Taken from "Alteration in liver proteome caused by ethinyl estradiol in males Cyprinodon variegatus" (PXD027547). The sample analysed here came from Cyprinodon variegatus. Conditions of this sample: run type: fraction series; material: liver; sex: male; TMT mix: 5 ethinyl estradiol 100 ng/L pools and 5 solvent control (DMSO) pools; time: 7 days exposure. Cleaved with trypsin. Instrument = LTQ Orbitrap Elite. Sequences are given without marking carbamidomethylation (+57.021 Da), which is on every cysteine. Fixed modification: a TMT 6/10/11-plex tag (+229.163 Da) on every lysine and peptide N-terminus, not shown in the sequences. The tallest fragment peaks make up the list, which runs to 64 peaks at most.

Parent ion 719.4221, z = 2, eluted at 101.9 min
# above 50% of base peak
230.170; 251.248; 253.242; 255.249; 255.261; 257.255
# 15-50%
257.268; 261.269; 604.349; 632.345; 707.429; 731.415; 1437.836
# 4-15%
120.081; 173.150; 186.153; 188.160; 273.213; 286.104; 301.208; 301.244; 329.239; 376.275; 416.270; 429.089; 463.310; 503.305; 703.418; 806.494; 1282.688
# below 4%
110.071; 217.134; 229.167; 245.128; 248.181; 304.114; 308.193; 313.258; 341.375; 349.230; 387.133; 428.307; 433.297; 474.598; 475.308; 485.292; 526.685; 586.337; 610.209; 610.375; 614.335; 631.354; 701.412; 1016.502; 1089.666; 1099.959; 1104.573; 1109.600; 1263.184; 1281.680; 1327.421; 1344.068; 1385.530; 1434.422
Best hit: VSSEVPFSK
Certainty: 99%
Other candidates: none found
Precursor mass error: +1.1 ppm; Share of listed intensity explained: 40%; Bond coverage: 8 of 8; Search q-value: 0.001; Species: Cyprinodon variegatus; Cleavage: one end was not made by the enzyme; Stretches of unproven order: none
Fragment matches: y1 376.275, y2 463.310, y3 610.375, y4 707.429, y5 806.494, y8 1109.600, b1 329.239, b2 416.270, b3 503.305, b4 632.345, b5 731.415, b3-H2O 485.292, b4-H2O 614.335, a1 301.244, a3 475.308, a4 604.349, a5 703.418, precursor 1437.836, SSE-H2O internal 286.104, SSE internal 304.114, F immonium 120.081, intact tag 230.170